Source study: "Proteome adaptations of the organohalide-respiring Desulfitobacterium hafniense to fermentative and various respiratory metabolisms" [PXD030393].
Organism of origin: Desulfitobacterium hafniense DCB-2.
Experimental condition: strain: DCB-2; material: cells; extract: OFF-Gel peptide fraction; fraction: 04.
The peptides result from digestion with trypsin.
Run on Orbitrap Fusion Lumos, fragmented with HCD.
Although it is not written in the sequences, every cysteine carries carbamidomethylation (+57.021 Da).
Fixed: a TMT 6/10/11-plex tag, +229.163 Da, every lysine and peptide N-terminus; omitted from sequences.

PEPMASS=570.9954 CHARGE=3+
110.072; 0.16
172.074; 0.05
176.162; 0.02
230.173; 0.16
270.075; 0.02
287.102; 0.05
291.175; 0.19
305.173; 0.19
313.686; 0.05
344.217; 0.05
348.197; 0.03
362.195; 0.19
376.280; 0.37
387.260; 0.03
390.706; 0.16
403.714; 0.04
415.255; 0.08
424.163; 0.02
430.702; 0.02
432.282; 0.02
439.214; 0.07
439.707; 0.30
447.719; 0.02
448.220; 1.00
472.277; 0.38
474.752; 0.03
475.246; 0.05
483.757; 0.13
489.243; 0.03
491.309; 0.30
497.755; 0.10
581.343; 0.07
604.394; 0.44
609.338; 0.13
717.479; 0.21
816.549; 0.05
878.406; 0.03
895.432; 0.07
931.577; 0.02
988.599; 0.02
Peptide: NAGHNGDVILDK (confidence 99%)
Mods: only the fixed ones | Calculated mass: 1709.9466 Da | Error: +10.4 ppm | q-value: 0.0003 | From protein: 60 kDa chaperonin (Dhaf_0740, B8FW18) | Organism: Desulfitobacterium hafniense | Specificity: one end was not made by the enzyme | Residues the ladder does not order: none
Fragment ions:
b7++: 448.220
y3: 604.394
b3: 472.277
y1: 376.280
y2: 491.309
b7-NH3++: 439.707
y4: 717.479
b5++: 362.195
b4++: 305.173
whole tag: 230.173
b6++: 390.706
immonium H: 110.072
b4: 609.338
b8++: 497.755
b2: 415.255
b7-H2O++: 439.214
a4: 581.343
b7: 895.432
int. NGD: 287.102
b1: 344.217
y5: 816.549
int. NG: 172.074
b7-NH3: 878.406
a2: 387.260
b8-NH3++: 489.243
y7: 988.599
int. HNGD: 424.163
y6: 931.577